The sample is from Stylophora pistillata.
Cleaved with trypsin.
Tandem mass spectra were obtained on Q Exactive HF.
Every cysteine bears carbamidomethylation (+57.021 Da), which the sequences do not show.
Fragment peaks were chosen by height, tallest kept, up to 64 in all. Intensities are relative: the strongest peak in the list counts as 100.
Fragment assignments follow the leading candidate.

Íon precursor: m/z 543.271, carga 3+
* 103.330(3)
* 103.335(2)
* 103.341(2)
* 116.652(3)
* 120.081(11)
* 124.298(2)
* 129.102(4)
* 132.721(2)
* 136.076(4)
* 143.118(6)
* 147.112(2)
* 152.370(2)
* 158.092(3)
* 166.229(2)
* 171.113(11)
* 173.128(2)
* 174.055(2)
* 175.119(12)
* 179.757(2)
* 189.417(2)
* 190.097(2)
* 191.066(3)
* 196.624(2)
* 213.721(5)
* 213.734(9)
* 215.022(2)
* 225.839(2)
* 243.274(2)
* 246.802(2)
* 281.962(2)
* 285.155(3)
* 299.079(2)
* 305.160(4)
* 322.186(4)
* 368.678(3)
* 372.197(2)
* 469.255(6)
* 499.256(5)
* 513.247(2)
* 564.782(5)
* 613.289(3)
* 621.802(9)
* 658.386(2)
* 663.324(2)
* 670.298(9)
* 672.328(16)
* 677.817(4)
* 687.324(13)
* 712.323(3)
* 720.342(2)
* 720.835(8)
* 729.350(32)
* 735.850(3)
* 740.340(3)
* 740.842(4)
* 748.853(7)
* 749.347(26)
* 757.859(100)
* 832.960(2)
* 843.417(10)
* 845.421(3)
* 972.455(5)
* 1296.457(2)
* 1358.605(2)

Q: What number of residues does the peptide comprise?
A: The peptide has 13 residues.

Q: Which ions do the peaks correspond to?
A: 120.081 (immonium F), 143.118 (a2), 158.092 (y1-NH3), 171.113 (b2), 175.119 (y1), 285.155 (b3), 305.160 (y2-NH3), 322.186 (y2), 372.197 (internal-TNR), 469.255 (y3), 564.782 (y8++), 613.289 (y9-NH3++), 621.802 (y9++), 663.324 (y10-H2O++), 670.298 (y4-NH3), 672.328 (y10++), 687.324 (y4), 720.342 (y11-H2O++), 720.835 (y11-NH3++), 729.350 (y11++), 748.853 (y12-H2O++), 749.347 (y12-NH3++), 757.859 (y12++), 843.417 (y6), 972.455 (y7)

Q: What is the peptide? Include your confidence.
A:
#1 LGNTNREGVW(+31.99)FFR, 90%

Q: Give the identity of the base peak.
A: The signal at m/z 757.859 is annotated y12++: the last 12 residues (GNTNREGVWFFR), charge 2+.